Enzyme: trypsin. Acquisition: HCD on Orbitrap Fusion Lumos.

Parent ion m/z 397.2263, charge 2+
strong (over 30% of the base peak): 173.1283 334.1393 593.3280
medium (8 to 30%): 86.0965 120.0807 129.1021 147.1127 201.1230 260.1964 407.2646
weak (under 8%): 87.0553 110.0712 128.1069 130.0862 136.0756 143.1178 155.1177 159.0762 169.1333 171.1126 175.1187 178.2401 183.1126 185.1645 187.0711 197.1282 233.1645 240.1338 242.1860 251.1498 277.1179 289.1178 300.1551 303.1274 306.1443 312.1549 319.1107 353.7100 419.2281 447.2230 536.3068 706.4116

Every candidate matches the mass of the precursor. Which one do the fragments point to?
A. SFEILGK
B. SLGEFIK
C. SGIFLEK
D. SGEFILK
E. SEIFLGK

Selected: B, SLGEFIK.

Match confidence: 99%
Fragment ions:
  86.0965 imm(L/I)
  120.0807 imm(F)
  129.1021 y1-H2O
  130.0862 y1-NH3
  143.1178 LG-CO internal
  147.1127 y1
  159.0762 GE-CO internal
  171.1126 LG internal
  173.1283 a2
  183.1126 b2-H2O
  187.0711 GE internal
  201.1230 b2
  240.1338 b3-H2O
  242.1860 y2-H2O
  260.1964 y2
  277.1179 EF internal
  300.1551 LGE internal
  334.1393 GEF internal
  353.7100 y6++
  407.2646 y3
  447.2230 LGEF internal
  536.3068 y4
  593.3280 y5
  706.4116 y6